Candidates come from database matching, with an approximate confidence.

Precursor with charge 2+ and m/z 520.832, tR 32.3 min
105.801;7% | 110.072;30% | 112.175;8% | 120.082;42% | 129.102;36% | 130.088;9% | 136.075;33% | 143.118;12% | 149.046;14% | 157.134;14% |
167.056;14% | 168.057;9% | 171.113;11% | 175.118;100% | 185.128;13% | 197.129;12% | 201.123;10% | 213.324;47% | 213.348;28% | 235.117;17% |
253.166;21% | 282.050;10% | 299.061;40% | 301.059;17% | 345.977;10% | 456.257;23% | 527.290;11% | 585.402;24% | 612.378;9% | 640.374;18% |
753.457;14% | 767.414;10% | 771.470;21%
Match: LRADAILLR - secure, 99%
PTMs: none
Intensity explained: 35%
Bond coverage: 6 of 8
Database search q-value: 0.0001
Source protein: Putative NAD(P)H nitroreductase acg (acg, P9WIZ9)
Organism: Mycobacterium tuberculosis
Measured neutral mass: 1039.649 Da
Stretches of unproven order: L1-R2, A3-D4
Peak labels: 175.118 = y1, 585.402 = y5, 456.257 = b4, 771.470 = y7, 253.166 = b2-17, 640.374 = b6, 753.457 = b7, 527.290 = b5, 612.378 = a6

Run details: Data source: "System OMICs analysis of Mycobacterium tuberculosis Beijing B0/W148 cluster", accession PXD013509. The material is from Mycobacterium tuberculosis. Cells grown statically in Middlebrook 7H9 with OADC, bead-beating lysis, SDS/DTT, 1D SDS-PAGE, in-gel trypsin digestion (fractionated or total load), C18 cleanup; nano-LC C18 with Q Exactive HF, data-dependent top-25 HCD. The proteins were cleaved with trypsin.